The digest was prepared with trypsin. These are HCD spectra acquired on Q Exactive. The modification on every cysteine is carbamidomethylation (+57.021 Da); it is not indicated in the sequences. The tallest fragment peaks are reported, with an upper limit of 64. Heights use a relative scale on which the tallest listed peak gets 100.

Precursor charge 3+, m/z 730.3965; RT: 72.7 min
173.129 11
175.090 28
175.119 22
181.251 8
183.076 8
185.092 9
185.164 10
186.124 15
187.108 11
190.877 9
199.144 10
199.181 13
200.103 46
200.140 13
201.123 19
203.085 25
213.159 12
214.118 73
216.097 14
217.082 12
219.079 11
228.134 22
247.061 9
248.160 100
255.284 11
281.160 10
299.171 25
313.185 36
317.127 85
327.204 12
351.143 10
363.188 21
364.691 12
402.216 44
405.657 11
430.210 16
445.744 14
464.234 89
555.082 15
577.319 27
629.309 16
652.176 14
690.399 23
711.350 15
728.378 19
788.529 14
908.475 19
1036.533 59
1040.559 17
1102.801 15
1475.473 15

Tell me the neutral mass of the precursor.
2188.168 Da. Working: subtract the proton mass 1.00728 from the m/z, then multiply by 3.

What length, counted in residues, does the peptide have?
It contains 20 residues.

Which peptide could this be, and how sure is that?
MANIAQVVNVLQSMILTDTK
Match confidence: 0.99
Next best: none close

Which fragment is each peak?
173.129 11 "none"
175.090 28 "a2"
175.119 22 "none"
181.251 8 "none"
183.076 8 "none"
185.092 9 "none"
185.164 10 "int(VL-CO)"
186.124 15 "int(VN-CO)"
187.108 11 "none"
190.877 9 "none"
199.144 10 "int(VV)"
199.181 13 "none"
200.103 46 "int(AQ)"
200.140 13 "int(NI-CO)"
201.123 19 "none"
203.085 25 "b2"
213.159 12 "int(VL)"
214.118 73 "int(VN)"
216.097 14 "int(QS)"
217.082 12 "int(TD)"
219.079 11 "int(SM)"
228.134 22 "int(NI)"
247.061 9 "none"
248.160 100 "y2"
255.284 11 "none"
281.160 10 "none"
299.171 25 "int(ANI)"
313.185 36 "int(IAQ)"
317.127 85 "b3"
327.204 12 "int(QVV)"
351.143 10 "none"
363.188 21 "y3"
364.691 12 "none"
402.216 44 "y7-H2O++"
405.657 11 "none"
430.210 16 "b4"
445.744 14 "none"
464.234 89 "y4"
555.082 15 "none"
577.319 27 "y5"
629.309 16 "b6"
652.176 14 "none"
690.399 23 "y6"
711.350 15 "b7-NH3"
728.378 19 "b7"
788.529 14 "none"
908.475 19 "y8"
1036.533 59 "y9"
1040.559 17 "b10"
1102.801 15 "none"
1475.473 15 "none"

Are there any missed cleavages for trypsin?
Missed cleavages: none.

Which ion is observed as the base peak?
The m/z 248.160 peak is y2, meaning the last 2 residues (TK), charge 1+.

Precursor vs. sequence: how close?
Referenced to the computed m/z of 730.3938, the error is +3.7 ppm.

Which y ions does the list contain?
y2, y3, y4, y5, y6, y8 and y9.